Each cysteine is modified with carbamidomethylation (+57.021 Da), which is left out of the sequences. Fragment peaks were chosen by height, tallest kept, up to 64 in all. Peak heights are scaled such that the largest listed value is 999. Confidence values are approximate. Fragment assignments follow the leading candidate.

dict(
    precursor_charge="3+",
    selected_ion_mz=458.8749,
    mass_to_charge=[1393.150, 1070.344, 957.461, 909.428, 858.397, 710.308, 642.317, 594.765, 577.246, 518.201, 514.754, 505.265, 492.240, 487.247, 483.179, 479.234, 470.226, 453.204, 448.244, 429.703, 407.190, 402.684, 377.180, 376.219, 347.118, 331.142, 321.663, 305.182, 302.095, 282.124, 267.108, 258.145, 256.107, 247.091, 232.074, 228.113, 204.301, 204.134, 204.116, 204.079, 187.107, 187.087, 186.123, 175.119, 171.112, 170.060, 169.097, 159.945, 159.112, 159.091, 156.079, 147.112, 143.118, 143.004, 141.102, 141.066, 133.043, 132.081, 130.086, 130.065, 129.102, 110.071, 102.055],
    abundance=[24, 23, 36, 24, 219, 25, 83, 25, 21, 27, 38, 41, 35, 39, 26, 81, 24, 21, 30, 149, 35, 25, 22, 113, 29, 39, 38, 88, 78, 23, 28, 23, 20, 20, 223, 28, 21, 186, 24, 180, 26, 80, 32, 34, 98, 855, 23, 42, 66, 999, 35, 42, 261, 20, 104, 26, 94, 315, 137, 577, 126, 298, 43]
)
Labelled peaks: -
First choice: no confident match
Precursor neutral mass: 1373.603 Da

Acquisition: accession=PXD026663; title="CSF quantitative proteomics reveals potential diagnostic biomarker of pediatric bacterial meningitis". Biological source: Homo sapiens. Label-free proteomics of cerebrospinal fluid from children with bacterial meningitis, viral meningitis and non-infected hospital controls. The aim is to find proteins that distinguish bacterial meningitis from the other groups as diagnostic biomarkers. Sample details: material: cerebrospinal fluid. Proteins were proteolysed with trypsin. Spectra from Q Exactive. Note that fragments of known charge are reported as if singly charged.